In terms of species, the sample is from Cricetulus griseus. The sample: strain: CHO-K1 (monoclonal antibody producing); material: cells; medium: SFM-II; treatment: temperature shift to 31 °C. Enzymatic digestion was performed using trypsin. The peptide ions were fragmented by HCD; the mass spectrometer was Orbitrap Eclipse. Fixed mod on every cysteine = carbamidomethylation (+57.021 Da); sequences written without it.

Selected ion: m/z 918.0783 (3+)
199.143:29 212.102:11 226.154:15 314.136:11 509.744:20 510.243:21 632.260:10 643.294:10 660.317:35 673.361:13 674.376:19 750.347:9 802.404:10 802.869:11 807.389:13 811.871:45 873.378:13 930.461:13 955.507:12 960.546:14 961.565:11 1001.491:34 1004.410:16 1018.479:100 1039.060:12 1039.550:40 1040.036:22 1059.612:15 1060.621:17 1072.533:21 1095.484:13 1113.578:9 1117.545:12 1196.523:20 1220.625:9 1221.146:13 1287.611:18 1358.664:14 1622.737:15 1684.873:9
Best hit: QQVAEADMMMAGMASQAAQEAELNAR
Posterior probability: 90%
Formula: C109H182N34O41S4
Monoisotopic mass: 2751.2085 Da
Precursor error: +1.7 ppm
Matched intensity: 20%
Bond coverage: 9 of 25
Precursor neutral mass: 2751.213 Da
Assignments: 1001.491 -> y9, 1072.533 -> y10, 1287.611 -> y12, 1004.410 -> b9, 1358.664 -> y13, 873.378 -> b8, 930.461 -> y8, 673.361 -> y6, 802.404 -> y7
Probably co-isolated: VVITNFPAPKPLDIQVPNFPADETK/3 at m/z 917.49, with 199.143 -> b2, 660.317 -> y6, 807.389 -> y7, 1018.479 -> y9, 1117.545 -> y10